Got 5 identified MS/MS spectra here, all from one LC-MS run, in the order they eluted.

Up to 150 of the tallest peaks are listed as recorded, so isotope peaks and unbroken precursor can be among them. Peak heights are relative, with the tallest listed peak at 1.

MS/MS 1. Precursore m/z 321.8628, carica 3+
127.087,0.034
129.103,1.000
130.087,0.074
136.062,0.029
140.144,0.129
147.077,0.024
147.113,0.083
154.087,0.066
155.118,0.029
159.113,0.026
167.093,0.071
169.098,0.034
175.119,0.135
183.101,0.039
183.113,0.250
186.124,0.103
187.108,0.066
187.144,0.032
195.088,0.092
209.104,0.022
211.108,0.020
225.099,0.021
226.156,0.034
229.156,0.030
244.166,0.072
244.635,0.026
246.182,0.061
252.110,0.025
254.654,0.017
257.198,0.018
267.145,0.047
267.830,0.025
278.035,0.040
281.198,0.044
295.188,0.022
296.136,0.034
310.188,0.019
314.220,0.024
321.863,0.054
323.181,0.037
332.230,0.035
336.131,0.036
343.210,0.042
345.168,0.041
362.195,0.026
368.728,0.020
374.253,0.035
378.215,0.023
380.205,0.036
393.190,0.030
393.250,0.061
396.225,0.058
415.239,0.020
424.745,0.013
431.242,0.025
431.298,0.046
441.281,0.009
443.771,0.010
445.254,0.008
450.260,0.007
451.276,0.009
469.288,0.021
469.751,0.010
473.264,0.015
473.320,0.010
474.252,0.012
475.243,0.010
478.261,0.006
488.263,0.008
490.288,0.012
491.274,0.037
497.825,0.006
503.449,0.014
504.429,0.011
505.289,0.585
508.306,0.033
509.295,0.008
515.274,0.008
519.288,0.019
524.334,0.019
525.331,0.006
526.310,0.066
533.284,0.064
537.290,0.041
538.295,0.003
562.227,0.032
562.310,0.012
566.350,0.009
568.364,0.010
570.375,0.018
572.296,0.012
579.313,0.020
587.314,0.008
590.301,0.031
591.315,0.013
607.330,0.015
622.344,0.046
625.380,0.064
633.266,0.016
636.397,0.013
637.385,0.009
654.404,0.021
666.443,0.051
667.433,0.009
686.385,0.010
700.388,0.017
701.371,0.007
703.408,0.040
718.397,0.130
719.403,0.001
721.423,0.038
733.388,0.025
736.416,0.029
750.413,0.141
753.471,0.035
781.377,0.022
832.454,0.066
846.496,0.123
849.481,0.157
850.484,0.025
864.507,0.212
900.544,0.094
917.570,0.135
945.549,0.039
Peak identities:
  246.182 y2+
  431.298 y4+
  625.380 y6+
  753.471 y7+
  211.108 b2+
  396.225 b4+
  533.284 b5+
  267.145 b5++
  590.301 b6+
  718.397 b7+
  846.496 b8+
  229.156 y2-NH3+
  368.728 y7-NH3++
  378.215 b4-H2O+
  515.274 b5-H2O+
  572.296 b6-H2O+
  700.388 b7-H2O+
  701.371 b7-NH3+
  415.239 b8-NH3++
  183.113 a2+
  505.289 a5+
  562.310 a6+
  321.863 prec+++
  719.403 b7+ iso1
Suggested sequence: (pyro)-QVKGHGKKV
Reliability: 99%
Formula: C43H74N14O11
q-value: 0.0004
Organism: Homo sapiens
Observed mass: 962.567 Da
Order not fixed by the main ion series: Q1-V2

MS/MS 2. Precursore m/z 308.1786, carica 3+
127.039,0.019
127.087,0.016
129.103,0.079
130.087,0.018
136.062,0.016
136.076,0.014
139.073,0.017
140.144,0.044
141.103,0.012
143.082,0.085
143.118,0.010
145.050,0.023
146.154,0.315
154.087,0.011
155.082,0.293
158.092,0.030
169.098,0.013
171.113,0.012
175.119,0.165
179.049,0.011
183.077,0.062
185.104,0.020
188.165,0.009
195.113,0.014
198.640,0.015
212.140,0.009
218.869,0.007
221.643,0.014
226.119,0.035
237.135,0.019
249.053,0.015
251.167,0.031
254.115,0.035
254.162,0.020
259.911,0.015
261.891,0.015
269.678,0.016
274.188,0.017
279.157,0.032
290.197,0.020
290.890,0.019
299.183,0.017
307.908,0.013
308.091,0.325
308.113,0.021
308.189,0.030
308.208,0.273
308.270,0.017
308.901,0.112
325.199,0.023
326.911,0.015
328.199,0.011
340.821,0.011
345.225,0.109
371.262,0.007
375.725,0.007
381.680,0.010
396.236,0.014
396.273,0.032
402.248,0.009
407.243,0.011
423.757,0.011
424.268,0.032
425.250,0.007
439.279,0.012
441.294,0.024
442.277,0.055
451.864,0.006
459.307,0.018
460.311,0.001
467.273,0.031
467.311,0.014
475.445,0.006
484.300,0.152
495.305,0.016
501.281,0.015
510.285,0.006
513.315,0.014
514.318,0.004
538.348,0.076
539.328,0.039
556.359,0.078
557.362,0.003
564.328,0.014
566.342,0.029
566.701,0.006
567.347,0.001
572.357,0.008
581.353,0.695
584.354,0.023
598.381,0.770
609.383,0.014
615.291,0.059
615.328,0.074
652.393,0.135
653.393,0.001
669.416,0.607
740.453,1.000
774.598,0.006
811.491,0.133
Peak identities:
  175.119 y1+
  513.315 y4+
  669.416 y5+
  740.453 y6+
  811.491 y7+
  183.077 b2+
  254.115 b3+
  158.092 y1-NH3+
  254.162 y2-H2O+
  495.305 y4-H2O+
  652.393 y5-NH3+
  155.082 a2+
  226.119 a3+
  143.082 AA internal
  299.183 AAR internal
  514.318 y4+ iso1
  653.393 y5-NH3+ iso1
Suggested sequence: (pyro)-QAARQLPR
Reliability: 98%
Formula: C39H67N15O11
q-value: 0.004
Organism: Homo sapiens
Observed mass: 921.514 Da
Order not fixed by the main ion series: Q5-P7

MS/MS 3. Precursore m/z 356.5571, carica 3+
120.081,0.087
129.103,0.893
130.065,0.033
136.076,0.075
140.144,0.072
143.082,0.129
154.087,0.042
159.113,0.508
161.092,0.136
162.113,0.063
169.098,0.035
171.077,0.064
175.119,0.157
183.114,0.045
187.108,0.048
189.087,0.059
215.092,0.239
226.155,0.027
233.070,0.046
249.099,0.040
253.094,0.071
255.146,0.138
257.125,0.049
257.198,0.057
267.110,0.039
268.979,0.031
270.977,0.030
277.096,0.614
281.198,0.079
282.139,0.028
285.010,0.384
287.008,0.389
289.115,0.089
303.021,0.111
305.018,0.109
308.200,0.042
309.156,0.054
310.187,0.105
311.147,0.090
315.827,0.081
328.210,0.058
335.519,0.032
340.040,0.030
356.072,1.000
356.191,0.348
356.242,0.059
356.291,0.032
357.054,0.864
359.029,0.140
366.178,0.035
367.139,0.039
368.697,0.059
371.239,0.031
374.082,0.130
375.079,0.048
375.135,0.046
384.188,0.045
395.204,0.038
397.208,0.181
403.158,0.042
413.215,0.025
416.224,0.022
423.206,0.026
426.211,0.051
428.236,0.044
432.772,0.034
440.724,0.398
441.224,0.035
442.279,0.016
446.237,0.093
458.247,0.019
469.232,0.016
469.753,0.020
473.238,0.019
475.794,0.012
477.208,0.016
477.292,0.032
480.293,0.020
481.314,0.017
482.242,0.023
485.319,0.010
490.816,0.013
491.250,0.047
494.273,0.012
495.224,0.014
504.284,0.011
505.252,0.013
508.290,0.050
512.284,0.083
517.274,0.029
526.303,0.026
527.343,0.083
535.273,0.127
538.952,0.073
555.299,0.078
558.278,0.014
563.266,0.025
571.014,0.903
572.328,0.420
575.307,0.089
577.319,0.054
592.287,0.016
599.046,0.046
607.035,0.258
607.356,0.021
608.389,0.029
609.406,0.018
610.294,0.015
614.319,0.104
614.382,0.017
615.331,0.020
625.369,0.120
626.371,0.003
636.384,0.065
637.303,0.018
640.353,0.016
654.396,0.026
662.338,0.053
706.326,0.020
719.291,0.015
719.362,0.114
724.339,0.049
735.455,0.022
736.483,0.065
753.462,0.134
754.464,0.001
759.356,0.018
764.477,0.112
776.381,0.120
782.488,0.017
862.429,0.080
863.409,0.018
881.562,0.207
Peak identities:
  255.146 y2+
  384.188 y3+
  512.284 y4+
  625.369 y5+
  753.462 y6+
  881.562 y7+
  490.816 y8++
  187.108 b2+
  475.794 b8++
  366.178 y3-H2O+
  494.273 y4-H2O+
  607.356 y5-H2O+
  735.455 y6-H2O+
  432.772 y7-NH3++
  169.098 b2-H2O+
  159.113 a2+
  626.371 y5+ iso1
  754.464 y6+ iso1
Suggested sequence: SVKKIKEHV
Reliability: 90%
Formula: C48H86N14O13
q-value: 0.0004
Organism: Homo sapiens
Observed mass: 1066.649 Da
Order not fixed by the main ion series: none

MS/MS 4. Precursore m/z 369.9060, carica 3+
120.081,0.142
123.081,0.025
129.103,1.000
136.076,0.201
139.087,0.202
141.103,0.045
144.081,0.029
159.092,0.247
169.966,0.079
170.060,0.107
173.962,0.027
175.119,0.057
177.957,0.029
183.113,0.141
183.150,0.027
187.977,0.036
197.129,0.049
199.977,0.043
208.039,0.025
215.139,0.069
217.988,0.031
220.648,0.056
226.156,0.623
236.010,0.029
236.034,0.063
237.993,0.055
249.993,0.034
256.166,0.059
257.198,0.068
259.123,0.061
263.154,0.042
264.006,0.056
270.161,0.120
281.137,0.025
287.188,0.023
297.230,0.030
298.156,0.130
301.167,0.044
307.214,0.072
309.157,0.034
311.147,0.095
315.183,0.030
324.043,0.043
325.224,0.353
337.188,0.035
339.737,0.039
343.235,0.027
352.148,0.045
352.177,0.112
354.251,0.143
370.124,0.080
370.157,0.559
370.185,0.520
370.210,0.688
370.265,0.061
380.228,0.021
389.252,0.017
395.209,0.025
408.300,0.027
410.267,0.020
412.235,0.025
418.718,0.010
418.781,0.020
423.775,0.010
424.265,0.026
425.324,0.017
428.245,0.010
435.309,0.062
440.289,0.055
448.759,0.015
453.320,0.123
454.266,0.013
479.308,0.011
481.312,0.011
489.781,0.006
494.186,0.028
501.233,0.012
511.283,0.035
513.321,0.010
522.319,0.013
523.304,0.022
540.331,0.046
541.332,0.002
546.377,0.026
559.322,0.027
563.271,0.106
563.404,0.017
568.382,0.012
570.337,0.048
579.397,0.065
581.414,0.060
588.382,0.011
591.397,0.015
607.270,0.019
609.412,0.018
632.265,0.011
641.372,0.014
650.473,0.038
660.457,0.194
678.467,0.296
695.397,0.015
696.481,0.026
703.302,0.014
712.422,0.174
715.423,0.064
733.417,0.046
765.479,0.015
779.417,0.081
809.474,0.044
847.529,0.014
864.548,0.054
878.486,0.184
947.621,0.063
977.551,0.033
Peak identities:
  215.139 y2+
  343.235 y3+
  440.289 y4+
  220.648 y4++
  568.382 y5+
  696.481 y6+
  315.183 b2+
  412.235 b3+
  540.331 b4+
  765.479 b6+
  197.129 y2-H2O+
  325.224 y3-H2O+
  298.156 b2-NH3+
  395.209 b3-NH3+
  522.319 b4-H2O+
  523.304 b4-NH3+
  287.188 a2+
  159.092 imm. W
  541.332 b4+ iso1
Suggested sequence: KWPKKPKVP
Reliability: 90%
Formula: C55H90N14O10
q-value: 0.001
Organism: Homo sapiens
Observed mass: 1106.696 Da
Order not fixed by the main ion series: K1-W2, V8-P9

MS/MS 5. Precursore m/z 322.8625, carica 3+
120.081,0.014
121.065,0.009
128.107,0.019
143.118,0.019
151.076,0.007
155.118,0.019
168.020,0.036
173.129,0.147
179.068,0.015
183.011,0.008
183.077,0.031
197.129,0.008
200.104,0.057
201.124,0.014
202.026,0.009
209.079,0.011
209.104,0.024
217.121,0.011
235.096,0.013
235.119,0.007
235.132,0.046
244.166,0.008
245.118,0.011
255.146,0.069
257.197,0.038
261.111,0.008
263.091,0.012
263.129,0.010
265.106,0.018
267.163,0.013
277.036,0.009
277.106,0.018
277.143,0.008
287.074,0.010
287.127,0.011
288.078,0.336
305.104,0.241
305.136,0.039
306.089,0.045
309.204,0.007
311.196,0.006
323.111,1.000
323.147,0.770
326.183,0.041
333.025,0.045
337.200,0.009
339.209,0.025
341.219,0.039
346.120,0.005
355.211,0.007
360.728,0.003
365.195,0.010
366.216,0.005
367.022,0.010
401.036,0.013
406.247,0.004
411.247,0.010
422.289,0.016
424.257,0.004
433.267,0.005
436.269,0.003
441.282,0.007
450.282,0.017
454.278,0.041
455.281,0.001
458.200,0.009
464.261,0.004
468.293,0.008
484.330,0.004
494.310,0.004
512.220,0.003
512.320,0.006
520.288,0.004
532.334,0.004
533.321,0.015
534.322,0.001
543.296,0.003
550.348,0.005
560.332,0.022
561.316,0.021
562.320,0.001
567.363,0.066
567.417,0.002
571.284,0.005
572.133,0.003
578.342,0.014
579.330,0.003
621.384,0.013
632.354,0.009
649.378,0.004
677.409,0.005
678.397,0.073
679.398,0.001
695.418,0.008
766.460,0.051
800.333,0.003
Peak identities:
  255.146 y2+
  326.183 y3+
  454.278 y4+
  567.363 y5+
  695.418 y6+
  766.460 y7+
  433.267 y8++
  201.124 b2+
  436.269 y4-H2O+
  678.397 y6-NH3+
  173.129 a2+
  244.166 a3+
  337.200 KAH internal
  441.282 AQIK internal
  450.282 IKAH internal
  455.281 y4+ iso1
  679.398 y6-NH3+ iso1
Suggested sequence: TVAQIKAHV
Reliability: 99%
Formula: C43H75N13O12
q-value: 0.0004
Organism: Homo sapiens
Observed mass: 965.566 Da
Order not fixed by the main ion series: H8-V9

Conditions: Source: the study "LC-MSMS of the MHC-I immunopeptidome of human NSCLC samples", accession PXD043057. Material from Homo sapiens was analysed. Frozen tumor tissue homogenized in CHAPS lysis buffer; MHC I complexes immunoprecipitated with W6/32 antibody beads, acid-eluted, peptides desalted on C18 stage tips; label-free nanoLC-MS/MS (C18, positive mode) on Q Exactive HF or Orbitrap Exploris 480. Recorded for this sample: material: lung tumor tissue; clinical group: non-small cell lung carcinoma; extract: MHC class I immunoprecipitation (W6/32), eluted peptides. These peptides were analyzed without prior protease digestion.